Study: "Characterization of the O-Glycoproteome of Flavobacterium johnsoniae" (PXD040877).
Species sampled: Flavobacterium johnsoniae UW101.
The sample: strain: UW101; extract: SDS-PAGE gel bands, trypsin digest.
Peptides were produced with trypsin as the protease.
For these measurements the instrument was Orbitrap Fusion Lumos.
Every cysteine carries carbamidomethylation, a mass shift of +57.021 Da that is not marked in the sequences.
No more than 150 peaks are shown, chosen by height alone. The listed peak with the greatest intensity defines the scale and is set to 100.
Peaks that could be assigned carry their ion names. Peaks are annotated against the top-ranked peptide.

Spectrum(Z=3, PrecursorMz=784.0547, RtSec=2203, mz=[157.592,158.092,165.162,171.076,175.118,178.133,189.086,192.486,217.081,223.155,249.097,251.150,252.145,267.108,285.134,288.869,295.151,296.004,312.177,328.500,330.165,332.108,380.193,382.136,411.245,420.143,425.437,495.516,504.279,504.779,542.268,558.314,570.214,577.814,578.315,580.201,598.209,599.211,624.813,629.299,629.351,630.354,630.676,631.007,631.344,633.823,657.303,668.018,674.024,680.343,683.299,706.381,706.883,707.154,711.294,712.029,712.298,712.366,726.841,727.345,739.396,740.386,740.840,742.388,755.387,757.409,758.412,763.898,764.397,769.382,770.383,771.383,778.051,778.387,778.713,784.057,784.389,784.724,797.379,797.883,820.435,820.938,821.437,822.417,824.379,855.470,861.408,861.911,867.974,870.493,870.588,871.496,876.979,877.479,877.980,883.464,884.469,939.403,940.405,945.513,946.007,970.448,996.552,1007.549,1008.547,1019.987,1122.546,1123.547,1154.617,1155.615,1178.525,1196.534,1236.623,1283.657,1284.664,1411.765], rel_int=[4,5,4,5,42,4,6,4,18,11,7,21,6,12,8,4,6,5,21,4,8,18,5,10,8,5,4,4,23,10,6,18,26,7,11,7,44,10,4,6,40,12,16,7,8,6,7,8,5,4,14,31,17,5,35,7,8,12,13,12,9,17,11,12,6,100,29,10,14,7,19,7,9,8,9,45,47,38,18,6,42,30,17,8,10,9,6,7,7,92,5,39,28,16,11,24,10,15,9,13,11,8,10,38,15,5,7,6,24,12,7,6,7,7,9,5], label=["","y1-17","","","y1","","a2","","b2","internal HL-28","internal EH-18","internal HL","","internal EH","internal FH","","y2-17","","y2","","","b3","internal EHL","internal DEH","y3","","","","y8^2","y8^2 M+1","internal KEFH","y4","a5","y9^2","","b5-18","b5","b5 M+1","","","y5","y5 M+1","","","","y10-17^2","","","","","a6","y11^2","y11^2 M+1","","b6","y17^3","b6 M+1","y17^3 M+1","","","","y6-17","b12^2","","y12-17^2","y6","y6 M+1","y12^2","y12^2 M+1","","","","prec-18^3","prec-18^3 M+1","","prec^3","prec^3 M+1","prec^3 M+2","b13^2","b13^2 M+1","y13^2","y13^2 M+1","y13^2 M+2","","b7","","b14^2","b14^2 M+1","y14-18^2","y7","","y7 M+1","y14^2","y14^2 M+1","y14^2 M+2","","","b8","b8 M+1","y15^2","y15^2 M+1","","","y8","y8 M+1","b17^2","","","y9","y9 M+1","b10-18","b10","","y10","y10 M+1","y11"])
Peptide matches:
1. TDDEHLLDKEFHLQAFVHR, 99%
Modifications: none
Calculated mass: 2349.1502 Da
Error: -3.4 ppm
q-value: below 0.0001
Protein's organism: Flavobacterium johnsoniae
Observed mass: 2349.142 Da
Order not shown by the fragments: T1-D2